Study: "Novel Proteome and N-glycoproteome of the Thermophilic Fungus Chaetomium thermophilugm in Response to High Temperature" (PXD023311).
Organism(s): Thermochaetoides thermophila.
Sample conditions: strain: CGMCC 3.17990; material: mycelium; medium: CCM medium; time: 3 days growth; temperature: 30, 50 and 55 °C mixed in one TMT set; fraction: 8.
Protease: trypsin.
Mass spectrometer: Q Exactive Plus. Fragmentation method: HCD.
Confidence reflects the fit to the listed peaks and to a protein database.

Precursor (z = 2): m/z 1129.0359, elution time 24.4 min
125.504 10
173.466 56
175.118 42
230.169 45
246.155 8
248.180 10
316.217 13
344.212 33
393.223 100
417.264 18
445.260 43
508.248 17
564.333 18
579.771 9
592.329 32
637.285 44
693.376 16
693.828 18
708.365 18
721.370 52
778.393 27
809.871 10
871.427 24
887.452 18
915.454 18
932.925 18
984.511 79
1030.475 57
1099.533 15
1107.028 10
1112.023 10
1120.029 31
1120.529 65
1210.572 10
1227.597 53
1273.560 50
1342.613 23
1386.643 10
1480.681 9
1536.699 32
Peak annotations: 175.118 is y1 +R; 246.155 is y2 +A; 393.223 is y3 +F; 508.248 is y4 +D; 708.365 is y6 +SL; 871.427 is y7 +Y; 984.511 is y8 +I; 1099.533 is y9 +D; 1227.597 is y10 +Q; 1342.613 is y11 +D; 1536.699 is y13 +GH; 344.212 is b1 +(tmt)-N; 445.260 is b2 +T; 592.329 is b3 +F; 721.370 is b4 +E; 778.393 is b5 +G; 915.454 is b6 +H; 1030.475 is b7 +D; 579.771 is b8++ +Q; 1273.560 is b9 +D; 637.285 is b9++; 1386.643 is b10 +I; 693.828 is b10++; 932.925 is b14++; 1210.572 is y10-NH3; 809.871 is b12-H2O++; 316.217 is a1; 417.264 is a2; 564.333 is a3; 693.376 is a4; 887.452 is a6; 1120.029 is p-H2O++; 1120.529 is p-NH3++; 230.169 is whole tag
Putative IDs:
#1 (tmt)-NTFEGHDQDIYSLDFAR | 99%
Mods: a TMT 6/10/11-plex tag on the N-terminus
Elemental formula: C97[13C]4H146N25[15N]O33
Calculated mass: 2256.0650 Da
Matched intensity: 91%
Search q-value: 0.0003
Organism: Chaetomium thermophilum
Stretches of unproven order: S12-L13